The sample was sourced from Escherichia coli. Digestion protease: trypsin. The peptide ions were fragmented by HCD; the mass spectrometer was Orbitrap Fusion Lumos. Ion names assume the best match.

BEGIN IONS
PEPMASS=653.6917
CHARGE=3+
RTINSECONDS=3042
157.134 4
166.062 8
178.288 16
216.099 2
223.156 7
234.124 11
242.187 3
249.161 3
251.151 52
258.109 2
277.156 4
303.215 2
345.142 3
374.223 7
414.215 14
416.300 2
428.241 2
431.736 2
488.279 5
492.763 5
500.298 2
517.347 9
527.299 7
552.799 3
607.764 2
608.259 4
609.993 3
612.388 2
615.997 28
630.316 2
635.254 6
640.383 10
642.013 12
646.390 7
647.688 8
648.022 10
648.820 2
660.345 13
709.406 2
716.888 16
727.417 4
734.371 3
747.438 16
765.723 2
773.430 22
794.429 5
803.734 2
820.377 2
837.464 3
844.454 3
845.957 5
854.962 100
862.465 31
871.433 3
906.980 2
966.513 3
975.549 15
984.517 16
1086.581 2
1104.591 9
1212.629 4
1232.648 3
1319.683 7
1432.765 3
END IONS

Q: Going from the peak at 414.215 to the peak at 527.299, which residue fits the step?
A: Observed 113.084, residue mass 113.084, matched to leucine or isoleucine (L/I).

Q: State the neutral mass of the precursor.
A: Mass (neutral) 1958.053 Da, computed as (m/z − 1.00728) × 3.

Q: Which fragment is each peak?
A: [(303.215, "y2+"), (416.300, "y3+"), (517.347, "y4+"), (646.390, "y5+"), (747.438, "y6+"), (374.223, "y6++"), (862.465, "y7+"), (431.736, "y7++"), (975.549, "y8+"), (488.279, "y8++"), (1104.591, "y9+"), (552.799, "y9++"), (1232.648, "y10+"), (1319.683, "y11+"), (660.345, "y11++"), (1432.765, "y12+"), (716.888, "y12++"), (773.430, "y13++"), (854.962, "y14++"), (615.997, "y15+++"), (251.151, "b2+"), (414.215, "b3+"), (527.299, "b4+"), (640.383, "b5+"), (727.417, "b6+"), (428.241, "b7++"), (984.517, "b8+"), (492.763, "b8++"), (1212.629, "b10+"), (906.980, "b15++"), (844.454, "y7-H2O+"), (1086.581, "y9-H2O+"), (845.957, "y14-H2O++"), (709.406, "b6-H2O+"), (837.464, "b7-H2O+"), (966.513, "b8-H2O+"), (223.156, "a2+"), (612.388, "a5+"), (647.688, "precursor-H2O+++"), (648.022, "precursor-NH3+++"), (216.099, "internal-SQ"), (249.161, "internal-YL-CO"), (258.109, "internal-QE"), (277.156, "internal-YL"), (345.142, "internal-SQE")]

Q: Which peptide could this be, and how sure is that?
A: LHYLLSQELDTETIRK, 99%